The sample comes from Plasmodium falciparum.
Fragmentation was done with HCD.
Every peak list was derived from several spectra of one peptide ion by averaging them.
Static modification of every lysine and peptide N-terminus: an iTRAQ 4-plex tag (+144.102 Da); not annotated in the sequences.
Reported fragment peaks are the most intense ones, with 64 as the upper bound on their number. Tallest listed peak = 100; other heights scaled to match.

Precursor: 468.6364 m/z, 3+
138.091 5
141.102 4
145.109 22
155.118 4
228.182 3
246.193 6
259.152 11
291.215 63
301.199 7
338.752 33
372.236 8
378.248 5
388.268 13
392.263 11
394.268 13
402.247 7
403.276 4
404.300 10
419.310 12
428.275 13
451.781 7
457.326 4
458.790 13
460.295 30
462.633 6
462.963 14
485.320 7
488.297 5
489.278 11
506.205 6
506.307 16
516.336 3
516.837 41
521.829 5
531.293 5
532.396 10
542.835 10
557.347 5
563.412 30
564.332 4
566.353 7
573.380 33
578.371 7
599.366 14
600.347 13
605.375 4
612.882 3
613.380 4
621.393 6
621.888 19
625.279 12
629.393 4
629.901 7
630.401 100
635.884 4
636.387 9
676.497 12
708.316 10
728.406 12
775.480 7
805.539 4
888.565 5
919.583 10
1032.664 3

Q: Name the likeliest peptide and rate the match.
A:
1. NLLNEIKK (99%)

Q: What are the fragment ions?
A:
ion	m/z
whole tag	145.109
b(1)	259.152
y(1)	291.215
y(3)^2+	338.752
b(2)	372.236
y(4)-H2O^2+	394.268
y(4)^2+	403.276
y(5)-NH3^2+	451.781
a(3)	457.326
y(5)^2+	460.295
prec-H2O^3+	462.633
prec-NH3^3+	462.963
b(3)	485.320
y(6)^2+	516.837
b(7)^2+	557.347
y(2)	563.412
y(7)^2+	573.380
b(4)	599.366
y(3)	676.497
b(5)	728.406
y(4)	805.539
y(5)	919.583
y(6)	1032.664

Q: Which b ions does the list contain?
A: b1, b2, b3, b4, b5 and b7.

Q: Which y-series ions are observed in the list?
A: y1, y2, y3, y4, y5, y6 and y7.

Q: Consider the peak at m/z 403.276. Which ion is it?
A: Ion y(4)^2+ is the peak at m/z 403.276: the last 4 residues (EIKK), charge 2+.